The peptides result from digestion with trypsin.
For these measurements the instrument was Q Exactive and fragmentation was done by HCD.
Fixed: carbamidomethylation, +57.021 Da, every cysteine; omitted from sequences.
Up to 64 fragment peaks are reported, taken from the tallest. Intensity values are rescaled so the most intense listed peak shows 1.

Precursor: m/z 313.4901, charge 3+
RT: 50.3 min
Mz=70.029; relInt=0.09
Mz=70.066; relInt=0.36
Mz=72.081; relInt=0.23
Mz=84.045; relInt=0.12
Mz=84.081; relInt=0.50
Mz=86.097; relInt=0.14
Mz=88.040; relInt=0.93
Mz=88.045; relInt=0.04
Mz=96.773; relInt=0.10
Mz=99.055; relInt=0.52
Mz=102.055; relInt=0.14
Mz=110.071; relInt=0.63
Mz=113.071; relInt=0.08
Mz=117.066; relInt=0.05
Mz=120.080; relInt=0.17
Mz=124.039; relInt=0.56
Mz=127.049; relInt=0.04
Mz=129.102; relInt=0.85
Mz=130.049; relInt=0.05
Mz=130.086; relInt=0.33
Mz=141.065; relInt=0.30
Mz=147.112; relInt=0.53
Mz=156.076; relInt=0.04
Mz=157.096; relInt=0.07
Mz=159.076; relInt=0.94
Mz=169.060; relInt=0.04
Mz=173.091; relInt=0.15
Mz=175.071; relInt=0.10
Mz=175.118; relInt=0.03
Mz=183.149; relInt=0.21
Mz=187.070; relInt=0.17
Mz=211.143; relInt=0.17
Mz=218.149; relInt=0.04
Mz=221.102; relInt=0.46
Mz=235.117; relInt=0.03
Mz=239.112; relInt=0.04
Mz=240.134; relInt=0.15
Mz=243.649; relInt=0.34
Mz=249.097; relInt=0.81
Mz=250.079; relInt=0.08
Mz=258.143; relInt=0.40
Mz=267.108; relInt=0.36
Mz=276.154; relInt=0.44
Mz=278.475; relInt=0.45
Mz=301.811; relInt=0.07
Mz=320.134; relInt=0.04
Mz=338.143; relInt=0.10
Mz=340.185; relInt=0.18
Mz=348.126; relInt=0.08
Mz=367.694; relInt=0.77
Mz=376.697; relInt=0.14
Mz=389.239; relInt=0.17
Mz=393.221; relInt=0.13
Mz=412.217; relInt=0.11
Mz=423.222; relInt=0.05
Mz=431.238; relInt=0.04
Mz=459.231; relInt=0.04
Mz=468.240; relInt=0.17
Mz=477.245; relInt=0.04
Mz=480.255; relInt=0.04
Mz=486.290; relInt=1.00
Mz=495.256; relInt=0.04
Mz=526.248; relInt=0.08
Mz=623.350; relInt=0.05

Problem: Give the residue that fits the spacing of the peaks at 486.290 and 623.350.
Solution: Gap of 137.060 observed, consistent with residue mass 137.059 for histidine (H).

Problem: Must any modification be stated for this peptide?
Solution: No modification to report.

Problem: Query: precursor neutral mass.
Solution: Multiplying (m/z − 1.00728) by 3 gives a neutral mass of 937.448 Da.

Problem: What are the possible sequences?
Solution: DAEHPIEK
Estimated confidence: firm, 99%

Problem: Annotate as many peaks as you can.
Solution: 147.112: y1, 276.154: y2, 389.239: y3, 486.290: y4, 243.649: y4++, 623.350: y5, 376.697: y6++, 412.217: y7++, 187.070: b2, 129.102: y1-H2O, 130.086: y1-NH3, 258.143: y2-H2O, 367.694: y6-H2O++, 169.060: b2-H2O, 88.040: a1, 159.076: a2, 183.149: int. PI-CO, 211.143: int. PI, 235.117: int. HP, 239.112: int. EH-CO, 249.097: int. EH-H2O, 267.108: int. EH, 320.134: int. AEH-H2O, 338.143: int. AEH, 340.185: int. PIE, 477.245: int. EHPI, 70.066: immonium P, 84.045: immonium E-H2O, 84.081: immonium K-NH3, 86.097: immonium L/I, 102.055: immonium E, 110.071: immonium H

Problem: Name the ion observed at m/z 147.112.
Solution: You are looking at y1 at m/z 147.112, which corresponds to the last residue (K), charge 1+.

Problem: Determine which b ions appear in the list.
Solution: b2.

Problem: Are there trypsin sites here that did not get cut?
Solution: There are none.

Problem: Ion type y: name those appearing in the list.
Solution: y1, y2, y3, y4, y5, y6 and y7.